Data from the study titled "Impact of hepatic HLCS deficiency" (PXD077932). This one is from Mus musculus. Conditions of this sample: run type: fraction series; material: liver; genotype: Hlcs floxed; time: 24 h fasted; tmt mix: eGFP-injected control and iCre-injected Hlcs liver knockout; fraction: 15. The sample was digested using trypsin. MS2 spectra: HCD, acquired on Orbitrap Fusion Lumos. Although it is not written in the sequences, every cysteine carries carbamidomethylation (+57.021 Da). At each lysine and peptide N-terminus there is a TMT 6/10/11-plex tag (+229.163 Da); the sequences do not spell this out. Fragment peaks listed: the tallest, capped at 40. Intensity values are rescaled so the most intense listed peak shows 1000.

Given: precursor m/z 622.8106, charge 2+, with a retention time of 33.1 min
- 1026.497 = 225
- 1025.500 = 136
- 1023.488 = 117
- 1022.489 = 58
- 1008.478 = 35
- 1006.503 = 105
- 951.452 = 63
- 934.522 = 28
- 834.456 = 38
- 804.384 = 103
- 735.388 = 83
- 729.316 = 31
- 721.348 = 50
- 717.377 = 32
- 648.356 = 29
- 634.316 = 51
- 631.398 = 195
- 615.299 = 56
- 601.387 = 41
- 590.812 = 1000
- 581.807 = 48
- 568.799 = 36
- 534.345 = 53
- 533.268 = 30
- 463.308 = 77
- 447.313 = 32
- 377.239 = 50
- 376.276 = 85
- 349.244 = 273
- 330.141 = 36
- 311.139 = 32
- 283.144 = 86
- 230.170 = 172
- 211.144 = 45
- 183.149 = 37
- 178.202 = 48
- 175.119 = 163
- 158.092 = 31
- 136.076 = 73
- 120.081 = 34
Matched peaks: y1 +R = 175.119, y5 = 533.268, y6 +T = 634.316, y7 +S = 721.348, b1 +F = 377.239, y1-NH3 = 158.092, y3-NH3 = 330.141, y8-CH4SO = 804.384, b4-CH4SO = 648.356, b5-CH4SO = 735.388, b6-CH4SO = 834.456, b8-CH4SO = 1006.503, a1 = 349.244, prec-CH4SO 2+ = 590.812, immonium F = 120.081, intact tag = 230.170
Best match: FM(+15.99)STSVGDR, 99%
Formula: C49[13C]4H86N13[15N]O18S; Calculated mass: 1243.6070 Da; Precursor error: -0.3 ppm; Bonds covered: 5 of 8; Order not fixed by the main ion series: S5-D8